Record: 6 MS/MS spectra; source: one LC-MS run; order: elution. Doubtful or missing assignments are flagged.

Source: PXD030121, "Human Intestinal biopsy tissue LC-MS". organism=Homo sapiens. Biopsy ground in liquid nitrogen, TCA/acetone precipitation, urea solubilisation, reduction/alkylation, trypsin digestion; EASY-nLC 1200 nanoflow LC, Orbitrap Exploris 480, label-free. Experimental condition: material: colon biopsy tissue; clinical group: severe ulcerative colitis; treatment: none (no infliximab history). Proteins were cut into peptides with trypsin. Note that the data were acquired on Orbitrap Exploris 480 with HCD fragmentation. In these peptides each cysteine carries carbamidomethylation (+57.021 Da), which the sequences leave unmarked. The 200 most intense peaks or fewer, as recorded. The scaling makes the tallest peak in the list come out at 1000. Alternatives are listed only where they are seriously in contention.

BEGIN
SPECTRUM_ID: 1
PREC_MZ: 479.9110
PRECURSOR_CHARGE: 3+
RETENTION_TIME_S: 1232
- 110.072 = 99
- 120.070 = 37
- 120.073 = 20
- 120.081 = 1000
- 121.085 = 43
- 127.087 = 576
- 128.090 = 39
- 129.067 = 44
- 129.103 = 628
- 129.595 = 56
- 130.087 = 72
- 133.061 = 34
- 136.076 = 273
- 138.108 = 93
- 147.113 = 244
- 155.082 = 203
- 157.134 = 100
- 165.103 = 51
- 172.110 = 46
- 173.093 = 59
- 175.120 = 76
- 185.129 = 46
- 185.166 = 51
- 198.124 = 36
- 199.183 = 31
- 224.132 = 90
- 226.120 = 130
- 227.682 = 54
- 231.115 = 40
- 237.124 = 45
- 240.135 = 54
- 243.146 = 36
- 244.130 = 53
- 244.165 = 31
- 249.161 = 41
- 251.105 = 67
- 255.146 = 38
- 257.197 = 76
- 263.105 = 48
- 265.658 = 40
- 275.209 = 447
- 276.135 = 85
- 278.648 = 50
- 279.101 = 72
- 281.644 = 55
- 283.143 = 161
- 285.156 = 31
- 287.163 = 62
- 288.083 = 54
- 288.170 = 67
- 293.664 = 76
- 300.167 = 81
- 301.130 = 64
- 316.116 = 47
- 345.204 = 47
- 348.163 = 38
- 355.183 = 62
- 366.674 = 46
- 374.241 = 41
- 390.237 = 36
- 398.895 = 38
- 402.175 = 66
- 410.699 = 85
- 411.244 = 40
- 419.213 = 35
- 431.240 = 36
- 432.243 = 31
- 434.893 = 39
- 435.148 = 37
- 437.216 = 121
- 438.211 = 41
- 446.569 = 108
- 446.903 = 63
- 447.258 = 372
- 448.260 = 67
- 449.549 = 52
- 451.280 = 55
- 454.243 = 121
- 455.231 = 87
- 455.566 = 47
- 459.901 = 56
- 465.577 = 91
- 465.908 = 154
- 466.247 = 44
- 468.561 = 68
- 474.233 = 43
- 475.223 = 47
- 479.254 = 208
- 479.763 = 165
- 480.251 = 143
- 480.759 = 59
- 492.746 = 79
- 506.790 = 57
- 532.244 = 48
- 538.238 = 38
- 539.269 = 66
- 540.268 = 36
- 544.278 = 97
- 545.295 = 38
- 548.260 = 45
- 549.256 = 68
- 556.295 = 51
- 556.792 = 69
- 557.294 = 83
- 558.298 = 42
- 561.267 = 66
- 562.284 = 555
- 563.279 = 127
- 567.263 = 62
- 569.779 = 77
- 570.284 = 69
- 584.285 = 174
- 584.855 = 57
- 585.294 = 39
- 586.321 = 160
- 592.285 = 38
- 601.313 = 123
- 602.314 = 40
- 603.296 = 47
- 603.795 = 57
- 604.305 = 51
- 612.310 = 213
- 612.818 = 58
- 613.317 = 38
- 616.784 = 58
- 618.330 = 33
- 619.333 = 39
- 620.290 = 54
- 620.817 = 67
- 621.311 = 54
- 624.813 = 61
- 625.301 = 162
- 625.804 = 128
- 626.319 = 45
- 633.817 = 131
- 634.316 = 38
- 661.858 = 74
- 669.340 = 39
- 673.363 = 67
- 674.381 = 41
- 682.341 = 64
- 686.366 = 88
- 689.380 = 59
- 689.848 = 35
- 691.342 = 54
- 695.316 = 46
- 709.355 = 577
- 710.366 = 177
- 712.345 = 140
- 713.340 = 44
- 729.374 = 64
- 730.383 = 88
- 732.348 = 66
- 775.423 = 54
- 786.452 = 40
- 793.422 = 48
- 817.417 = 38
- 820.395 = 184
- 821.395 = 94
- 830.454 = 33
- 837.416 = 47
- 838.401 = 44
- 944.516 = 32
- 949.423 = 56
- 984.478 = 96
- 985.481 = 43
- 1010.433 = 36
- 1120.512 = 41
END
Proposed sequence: [Carbamyl]-GPQKFQFDGDKK (prob. 55%); alternatively GPQK[Carbamyl]FQFDGDKK (prob. 30%)
Matched peaks (first sequence): [(120.081, "imm(F)"), (121.085, "imm(F)+i"), (129.103, "y1-H2O"), (129.595, "y2-NH3^2"), (130.087, "y1-NH3"), (138.108, "y2^2"), (147.113, "y1"), (198.124, "internal PQ-CO"), (224.132, "y4^2"), (226.120, "internal PQ"), (244.130, "internal DK"), (257.197, "y2-H2O"), (263.105, "internal FD"), (275.209, "y2"), (276.135, "internal FQ"), (281.644, "y5^2"), (288.083, "internal DGD"), (355.183, "y6^2"), (390.237, "y3"), (410.699, "y7-NH3^2"), (419.213, "y7^2"), (437.216, "b4-NH3"), (446.569, "y11^3"), (446.903, "y11^3+i"), (447.258, "y4"), (448.260, "y4+i"), (454.243, "b4"), (474.233, "prec-NH3^3"), (492.746, "y8^2"), (544.278, "y5-H2O"), (556.792, "y9^2"), (557.294, "y9^2+i"), (562.284, "y5"), (584.285, "b5-NH3"), (601.313, "b5"), (602.314, "b5+i"), (612.310, "y10-NH3^2"), (612.818, "y10-NH3^2+i"), (613.317, "y10-NH3^2+2i"), (620.817, "y10^2"), (669.340, "y11^2"), (691.342, "y6-H2O"), (709.355, "y6"), (712.345, "b6-NH3"), (729.374, "b6"), (820.395, "y7-NH3"), (821.395, "y7-NH3+i"), (837.416, "y7"), (984.478, "y8"), (985.481, "y8+i")]

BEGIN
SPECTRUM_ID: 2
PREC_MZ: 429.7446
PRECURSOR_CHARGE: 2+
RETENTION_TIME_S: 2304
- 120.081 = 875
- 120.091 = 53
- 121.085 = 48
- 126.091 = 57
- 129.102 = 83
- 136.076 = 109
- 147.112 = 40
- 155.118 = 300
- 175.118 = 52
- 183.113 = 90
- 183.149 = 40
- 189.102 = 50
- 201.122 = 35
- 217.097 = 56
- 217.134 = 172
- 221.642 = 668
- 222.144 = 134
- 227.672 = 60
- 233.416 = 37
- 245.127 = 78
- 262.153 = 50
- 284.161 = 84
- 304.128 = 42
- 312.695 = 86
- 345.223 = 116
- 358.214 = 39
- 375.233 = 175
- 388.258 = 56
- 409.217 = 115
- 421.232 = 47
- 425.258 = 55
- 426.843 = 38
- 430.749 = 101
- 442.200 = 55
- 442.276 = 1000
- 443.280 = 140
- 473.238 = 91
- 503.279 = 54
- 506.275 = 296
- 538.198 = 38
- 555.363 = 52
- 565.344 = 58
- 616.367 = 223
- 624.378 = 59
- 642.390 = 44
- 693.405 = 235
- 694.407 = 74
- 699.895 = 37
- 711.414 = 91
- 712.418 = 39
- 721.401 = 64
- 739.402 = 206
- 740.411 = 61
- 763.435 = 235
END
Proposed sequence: FS[Dehydrated]SLPLGR (prob. 65%); alternatively FSS[Dehydrated]LPLGR (prob. 20%)
Species: Homo sapiens
Matched peaks (first sequence): [(120.081, "imm(F)"), (121.085, "imm(F)+i"), (175.118, "y1"), (183.113, "internal SL-H2O"), (189.102, "a2"), (201.122, "internal SL"), (217.097, "b2"), (221.642, "y4^2"), (222.144, "y4^2+i"), (304.128, "b3"), (312.695, "y6-H2O^2"), (345.223, "y3"), (421.232, "prec-NH3^2"), (442.276, "y4"), (443.280, "y4+i"), (555.363, "y5"), (624.378, "y6-H2O"), (642.390, "y6"), (693.405, "y7-H2O"), (694.407, "y7-H2O+i"), (711.414, "y7"), (712.418, "y7+i")]

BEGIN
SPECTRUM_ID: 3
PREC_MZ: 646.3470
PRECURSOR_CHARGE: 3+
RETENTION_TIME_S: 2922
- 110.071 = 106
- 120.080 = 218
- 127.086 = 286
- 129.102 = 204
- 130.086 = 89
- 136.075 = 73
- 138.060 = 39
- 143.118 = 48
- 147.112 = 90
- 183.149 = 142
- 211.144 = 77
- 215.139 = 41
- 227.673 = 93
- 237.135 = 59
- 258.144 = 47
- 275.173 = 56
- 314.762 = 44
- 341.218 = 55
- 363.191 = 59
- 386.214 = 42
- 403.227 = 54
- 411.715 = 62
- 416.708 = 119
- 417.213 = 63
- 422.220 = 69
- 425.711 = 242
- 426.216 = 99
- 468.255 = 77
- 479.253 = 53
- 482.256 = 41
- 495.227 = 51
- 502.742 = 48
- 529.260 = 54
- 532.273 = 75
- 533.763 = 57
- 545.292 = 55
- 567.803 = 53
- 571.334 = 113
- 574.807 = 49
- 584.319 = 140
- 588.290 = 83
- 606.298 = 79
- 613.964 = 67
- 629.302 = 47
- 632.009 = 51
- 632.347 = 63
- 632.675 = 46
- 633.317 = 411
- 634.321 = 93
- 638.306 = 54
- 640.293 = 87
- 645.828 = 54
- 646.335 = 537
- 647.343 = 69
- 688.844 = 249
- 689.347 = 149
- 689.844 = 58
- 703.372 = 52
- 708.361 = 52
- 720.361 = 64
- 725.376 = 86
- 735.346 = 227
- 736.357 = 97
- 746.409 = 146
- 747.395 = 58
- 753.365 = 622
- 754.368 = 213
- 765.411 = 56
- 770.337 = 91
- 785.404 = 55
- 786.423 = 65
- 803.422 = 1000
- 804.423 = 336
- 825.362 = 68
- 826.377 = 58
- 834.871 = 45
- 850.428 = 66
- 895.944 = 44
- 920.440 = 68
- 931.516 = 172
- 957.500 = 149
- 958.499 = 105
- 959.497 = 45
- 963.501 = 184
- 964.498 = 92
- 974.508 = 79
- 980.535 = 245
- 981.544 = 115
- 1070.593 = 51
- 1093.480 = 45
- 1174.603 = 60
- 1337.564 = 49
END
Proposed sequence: LGGHGPSFPLK[Carbamyl]GITEQQK (prob. 90%)
PTMs: carbamylation on K11
Formula: C86H137N25O26
Share of listed intensity explained: 60%
Cleavages seen: 12 of 17
Species: Homo sapiens
Order taken from the database: L1-G5, P6-S7
Matched peaks: [(110.071, "imm(H)"), (120.080, "imm(F)"), (129.102, "y1-H2O"), (130.086, "y1-NH3"), (143.118, "a2"), (147.112, "y1"), (183.149, "internal PL-CO"), (211.144, "internal PL"), (215.139, "internal IT"), (258.144, "y2-NH3"), (275.173, "y2"), (403.227, "y3"), (416.708, "b9-H2O^2"), (417.213, "b9-H2O^2+i"), (422.220, "b5"), (425.711, "b9^2"), (426.216, "b9^2+i"), (479.253, "y8-NH3^2"), (482.256, "b10^2"), (532.273, "y4"), (567.803, "b11^2"), (584.319, "y10-NH3^2"), (588.290, "b7-H2O"), (606.298, "b7"), (633.317, "y5"), (634.321, "y5+i"), (703.372, "b14^2"), (735.346, "b8-H2O"), (746.409, "y6"), (753.365, "b8"), (754.368, "b8+i"), (785.404, "y7-H2O"), (803.422, "y7"), (804.423, "y7+i"), (850.428, "b9"), (895.944, "b17^2"), (957.500, "y8-NH3"), (958.499, "y8-NH3+i"), (959.497, "y8-NH3+2i"), (963.501, "b10"), (964.498, "b10+i"), (974.508, "y8"), (1070.593, "y9-NH3"), (1174.603, "b12-NH3")]

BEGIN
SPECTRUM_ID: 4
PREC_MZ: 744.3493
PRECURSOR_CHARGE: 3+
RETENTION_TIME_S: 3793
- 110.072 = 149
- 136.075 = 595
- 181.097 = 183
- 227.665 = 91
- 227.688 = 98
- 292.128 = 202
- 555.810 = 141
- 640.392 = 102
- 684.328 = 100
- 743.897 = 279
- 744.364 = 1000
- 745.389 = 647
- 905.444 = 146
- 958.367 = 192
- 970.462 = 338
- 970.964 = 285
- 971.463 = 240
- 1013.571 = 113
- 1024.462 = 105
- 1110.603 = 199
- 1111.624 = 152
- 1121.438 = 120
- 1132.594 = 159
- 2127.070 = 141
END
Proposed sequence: YQMGDQNVYPGPIDNSGLLK plus a sodium ion in place of a proton (+21.982 Da), site not determined (prob. 40%)
Matched peaks: [(136.075, "imm(Y)"), (292.128, "b2"), (555.810, "y11^2"), (958.367, "b8"), (970.462, "y18^2"), (970.964, "y18^2+i"), (971.463, "y18^2+2i"), (1110.603, "y11"), (1121.438, "b9")]

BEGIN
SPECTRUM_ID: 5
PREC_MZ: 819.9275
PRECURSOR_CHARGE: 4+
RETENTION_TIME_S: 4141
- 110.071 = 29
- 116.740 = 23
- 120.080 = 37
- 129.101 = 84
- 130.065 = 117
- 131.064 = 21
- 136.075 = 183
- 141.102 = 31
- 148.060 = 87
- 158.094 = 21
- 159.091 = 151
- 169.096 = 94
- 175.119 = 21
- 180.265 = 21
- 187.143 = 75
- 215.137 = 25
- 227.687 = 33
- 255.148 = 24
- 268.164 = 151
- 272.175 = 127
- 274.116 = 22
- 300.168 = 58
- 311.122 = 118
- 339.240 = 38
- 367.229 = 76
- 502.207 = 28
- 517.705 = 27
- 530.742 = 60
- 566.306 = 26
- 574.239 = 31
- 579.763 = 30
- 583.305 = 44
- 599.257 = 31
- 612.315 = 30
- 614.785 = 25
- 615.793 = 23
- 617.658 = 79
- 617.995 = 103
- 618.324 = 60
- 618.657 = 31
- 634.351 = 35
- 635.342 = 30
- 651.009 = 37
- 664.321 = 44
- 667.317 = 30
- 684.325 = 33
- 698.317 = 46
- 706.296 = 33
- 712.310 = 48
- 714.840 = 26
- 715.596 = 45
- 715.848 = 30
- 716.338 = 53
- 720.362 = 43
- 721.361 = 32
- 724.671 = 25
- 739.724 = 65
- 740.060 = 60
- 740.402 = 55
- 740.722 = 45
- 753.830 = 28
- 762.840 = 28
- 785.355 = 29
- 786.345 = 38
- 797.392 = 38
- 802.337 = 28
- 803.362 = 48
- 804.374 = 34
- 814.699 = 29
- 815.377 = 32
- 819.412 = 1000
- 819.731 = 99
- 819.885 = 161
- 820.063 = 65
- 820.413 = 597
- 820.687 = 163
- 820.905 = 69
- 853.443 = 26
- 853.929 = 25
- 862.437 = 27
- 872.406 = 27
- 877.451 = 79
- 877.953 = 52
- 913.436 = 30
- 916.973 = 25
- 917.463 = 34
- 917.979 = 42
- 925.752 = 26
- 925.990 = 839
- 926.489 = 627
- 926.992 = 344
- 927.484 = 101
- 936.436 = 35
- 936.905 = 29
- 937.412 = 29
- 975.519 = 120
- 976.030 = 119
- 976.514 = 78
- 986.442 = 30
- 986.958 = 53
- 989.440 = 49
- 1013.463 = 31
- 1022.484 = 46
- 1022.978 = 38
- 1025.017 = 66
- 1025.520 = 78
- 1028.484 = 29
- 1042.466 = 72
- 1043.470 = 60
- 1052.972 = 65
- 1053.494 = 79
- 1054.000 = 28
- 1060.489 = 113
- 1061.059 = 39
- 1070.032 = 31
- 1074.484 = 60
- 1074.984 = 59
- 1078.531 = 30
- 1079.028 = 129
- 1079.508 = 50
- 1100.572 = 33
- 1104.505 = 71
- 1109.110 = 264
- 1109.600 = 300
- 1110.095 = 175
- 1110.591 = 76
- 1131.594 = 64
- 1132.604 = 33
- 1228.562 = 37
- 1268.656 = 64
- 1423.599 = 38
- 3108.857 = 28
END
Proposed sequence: TIGCNAVSWAPAVVPGSLIDHPSGQKPNYIK (prob. 90%)
PTMs: only the fixed ones
Formula: C147H230N40O43S
Share of listed intensity explained: 44%
Cleavages seen: 12 of 30
Species: Homo sapiens
Order taken from the database: T1-I2, G3-V7, P11-A12, G16-D20, P22-K26, P27-K31
Matched peaks: [(110.071, "imm(H)"), (129.101, "y1-H2O"), (136.075, "imm(Y)"), (141.102, "internal AP-CO"), (159.091, "imm(W)"), (169.096, "internal AP"), (187.143, "a2"), (215.137, "b2"), (268.164, "internal PAV"), (274.116, "internal SW"), (367.229, "internal PAVV"), (566.306, "y10^2"), (583.305, "internal PGSLID"), (599.257, "b6-H2O"), (617.658, "y17^3"), (617.995, "y17^3+i"), (618.324, "y17^3+2i"), (618.657, "y17^3+3i"), (634.351, "y5"), (698.317, "b7-H2O"), (716.338, "b7"), (739.724, "y21^3"), (740.060, "y21^3+i"), (785.355, "b8-H2O"), (786.345, "b8-NH3"), (803.362, "b8"), (877.451, "y16^2"), (877.953, "y16^2+i"), (916.973, "y17-H2O^2"), (917.463, "y17-NH3^2"), (925.990, "y17^2"), (926.489, "y17^2+i"), (926.992, "y17^2+2i"), (975.519, "y18^2"), (976.030, "y18^2+i"), (989.440, "b9"), (1042.466, "b10-H2O"), (1043.470, "b10-H2O+i"), (1060.489, "b10"), (1100.572, "y21-NH3^2"), (1109.110, "y21^2"), (1131.594, "y10"), (1132.604, "y10+i"), (1228.562, "b12"), (1268.656, "y11")]

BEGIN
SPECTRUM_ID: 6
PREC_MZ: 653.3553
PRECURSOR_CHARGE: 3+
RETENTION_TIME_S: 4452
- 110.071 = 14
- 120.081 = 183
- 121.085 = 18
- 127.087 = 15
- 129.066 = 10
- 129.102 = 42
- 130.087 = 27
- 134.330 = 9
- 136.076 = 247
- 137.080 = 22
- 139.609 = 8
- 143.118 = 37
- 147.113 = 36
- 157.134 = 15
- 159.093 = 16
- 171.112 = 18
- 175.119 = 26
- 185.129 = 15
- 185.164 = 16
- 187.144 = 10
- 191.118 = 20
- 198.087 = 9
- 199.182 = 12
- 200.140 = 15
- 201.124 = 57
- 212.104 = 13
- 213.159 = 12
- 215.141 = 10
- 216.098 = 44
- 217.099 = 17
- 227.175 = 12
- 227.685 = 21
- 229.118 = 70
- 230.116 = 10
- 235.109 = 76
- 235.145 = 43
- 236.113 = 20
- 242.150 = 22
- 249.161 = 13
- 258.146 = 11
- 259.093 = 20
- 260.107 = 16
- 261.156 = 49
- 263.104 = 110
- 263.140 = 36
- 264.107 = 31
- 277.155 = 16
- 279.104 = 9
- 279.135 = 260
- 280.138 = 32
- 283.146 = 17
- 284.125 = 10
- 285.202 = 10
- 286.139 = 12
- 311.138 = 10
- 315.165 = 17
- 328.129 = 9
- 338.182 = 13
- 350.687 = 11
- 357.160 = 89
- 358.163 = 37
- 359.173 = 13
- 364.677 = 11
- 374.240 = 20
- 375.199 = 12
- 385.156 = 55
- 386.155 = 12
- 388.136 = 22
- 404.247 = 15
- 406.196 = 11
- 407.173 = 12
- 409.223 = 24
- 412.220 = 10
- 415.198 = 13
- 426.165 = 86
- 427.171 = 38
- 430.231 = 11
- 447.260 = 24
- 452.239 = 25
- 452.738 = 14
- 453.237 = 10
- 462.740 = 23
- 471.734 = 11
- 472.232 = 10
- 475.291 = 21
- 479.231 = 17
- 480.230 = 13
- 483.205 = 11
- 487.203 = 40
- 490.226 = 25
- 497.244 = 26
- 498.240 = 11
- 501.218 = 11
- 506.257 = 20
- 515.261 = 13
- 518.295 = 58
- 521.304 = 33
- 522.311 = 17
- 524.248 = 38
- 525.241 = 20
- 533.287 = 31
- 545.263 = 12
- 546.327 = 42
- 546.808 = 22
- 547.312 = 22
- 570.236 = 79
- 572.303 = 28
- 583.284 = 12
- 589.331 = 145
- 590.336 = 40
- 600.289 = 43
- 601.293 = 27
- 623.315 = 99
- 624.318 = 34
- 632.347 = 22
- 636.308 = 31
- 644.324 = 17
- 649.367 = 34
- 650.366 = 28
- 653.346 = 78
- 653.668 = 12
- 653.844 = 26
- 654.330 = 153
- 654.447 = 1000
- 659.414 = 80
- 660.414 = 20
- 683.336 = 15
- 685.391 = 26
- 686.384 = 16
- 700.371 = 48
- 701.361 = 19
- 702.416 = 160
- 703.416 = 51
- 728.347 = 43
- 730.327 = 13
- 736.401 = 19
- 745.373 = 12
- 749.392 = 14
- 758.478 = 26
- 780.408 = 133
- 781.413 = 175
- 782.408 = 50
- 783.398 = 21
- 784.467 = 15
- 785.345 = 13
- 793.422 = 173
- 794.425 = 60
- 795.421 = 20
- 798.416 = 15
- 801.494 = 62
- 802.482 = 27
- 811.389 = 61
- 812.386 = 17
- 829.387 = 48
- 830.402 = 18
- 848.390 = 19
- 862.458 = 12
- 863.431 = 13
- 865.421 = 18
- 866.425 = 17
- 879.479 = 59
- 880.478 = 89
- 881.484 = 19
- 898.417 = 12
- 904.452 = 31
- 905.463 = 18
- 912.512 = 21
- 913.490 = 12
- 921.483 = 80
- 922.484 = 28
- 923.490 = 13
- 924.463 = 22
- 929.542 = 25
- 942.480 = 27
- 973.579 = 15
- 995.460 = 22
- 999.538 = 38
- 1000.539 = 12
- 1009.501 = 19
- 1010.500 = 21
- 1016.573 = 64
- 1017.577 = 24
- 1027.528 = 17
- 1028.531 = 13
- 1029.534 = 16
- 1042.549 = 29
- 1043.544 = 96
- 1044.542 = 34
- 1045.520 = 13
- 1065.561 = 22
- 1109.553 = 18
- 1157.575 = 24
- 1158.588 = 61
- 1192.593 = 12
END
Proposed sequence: VEEEIQTLSQVLAAK[Carbamyl]EK (prob. 90%)
PTMs: carbamylation on K15
Formula: C84H144N22O31
Share of listed intensity explained: 19%
Cleavages seen: 13 of 16
Species: Homo sapiens
Order taken from the database: V1-E2, K15-E16
Matched peaks: [(129.102, "y1-H2O"), (130.087, "y1-NH3"), (147.113, "y1"), (201.124, "a2"), (229.118, "b2"), (258.146, "y2-H2O"), (315.165, "internal SQV"), (388.136, "internal EEE"), (430.231, "y3-NH3"), (447.260, "y3"), (487.203, "b4"), (501.218, "internal EEEI"), (518.295, "y4"), (572.303, "y5-NH3"), (589.331, "y5"), (590.336, "y5+i"), (600.289, "b5"), (601.293, "b5+i"), (685.391, "y6-NH3"), (702.416, "y6"), (703.416, "y6+i"), (728.347, "b6"), (811.389, "b7-H2O"), (812.386, "b7-H2O+i"), (829.387, "b7"), (912.512, "y8-NH3"), (921.483, "y16-NH3^2"), (924.463, "b8-H2O"), (929.542, "y8"), (942.480, "b8"), (1016.573, "y9"), (1017.577, "y9+i"), (1157.575, "b10")]